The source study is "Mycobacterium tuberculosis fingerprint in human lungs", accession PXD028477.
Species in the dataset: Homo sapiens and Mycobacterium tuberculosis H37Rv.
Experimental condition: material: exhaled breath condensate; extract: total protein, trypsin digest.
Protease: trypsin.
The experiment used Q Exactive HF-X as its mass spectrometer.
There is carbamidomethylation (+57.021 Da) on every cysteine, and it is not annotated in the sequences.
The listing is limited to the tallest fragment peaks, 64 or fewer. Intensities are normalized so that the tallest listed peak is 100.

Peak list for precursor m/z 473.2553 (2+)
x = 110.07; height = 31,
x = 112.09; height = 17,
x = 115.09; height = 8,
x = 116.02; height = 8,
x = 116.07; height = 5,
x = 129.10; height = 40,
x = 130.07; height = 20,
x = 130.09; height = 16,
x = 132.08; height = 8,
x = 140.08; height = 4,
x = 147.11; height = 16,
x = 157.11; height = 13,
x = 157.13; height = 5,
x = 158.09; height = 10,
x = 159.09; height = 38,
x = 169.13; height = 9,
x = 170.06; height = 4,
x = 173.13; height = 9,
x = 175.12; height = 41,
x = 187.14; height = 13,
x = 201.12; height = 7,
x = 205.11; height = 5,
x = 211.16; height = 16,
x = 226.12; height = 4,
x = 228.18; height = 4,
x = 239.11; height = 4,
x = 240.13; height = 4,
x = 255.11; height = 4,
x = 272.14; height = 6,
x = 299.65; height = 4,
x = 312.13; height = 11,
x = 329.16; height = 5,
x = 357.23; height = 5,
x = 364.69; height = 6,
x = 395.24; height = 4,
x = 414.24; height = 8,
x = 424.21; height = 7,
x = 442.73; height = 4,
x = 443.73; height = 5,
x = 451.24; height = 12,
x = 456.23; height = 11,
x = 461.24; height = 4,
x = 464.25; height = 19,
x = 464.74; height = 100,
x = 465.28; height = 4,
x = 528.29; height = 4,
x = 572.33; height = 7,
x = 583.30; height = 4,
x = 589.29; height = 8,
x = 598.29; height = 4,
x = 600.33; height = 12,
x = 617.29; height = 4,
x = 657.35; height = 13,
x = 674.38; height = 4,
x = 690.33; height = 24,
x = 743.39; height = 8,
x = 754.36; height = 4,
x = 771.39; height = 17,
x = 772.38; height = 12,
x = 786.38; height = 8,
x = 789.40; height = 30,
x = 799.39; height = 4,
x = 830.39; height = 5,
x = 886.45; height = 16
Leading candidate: RVTGWGNR (0.99)
Calculated mass: 944.4940 Da
Share of listed intensity explained: 55%
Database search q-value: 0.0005
Protein match: Prothrombin (F2, P00735)
Protein positions: 503-510
Taxon: Bos taurus
Neutral mass: 944.496 Da
Peptide ends: one end was not made by the enzyme
What each peak is: precursor-NH3 2+ 464.74 | y1 175.12 | Imm-W 159.09 | y7 789.40 | y6 690.33 | precursor-H2O 2+ 464.25 | b7 771.39 | Imm-R-NH3 112.09 | b6 657.35 | y1-H2O 157.11 | y7-NH3 772.38 | b5 600.33 | y1-NH3 158.09 | internal VT-CO 173.13 | y5 589.29 | a7 743.39 | b4 414.24 | a5 572.33 | internal VT 201.12 | y2-NH3 272.14 | y3-NH3 329.16 | b3 357.23 | a2 228.18 | b5-NH3 583.30 | b7-NH3 754.36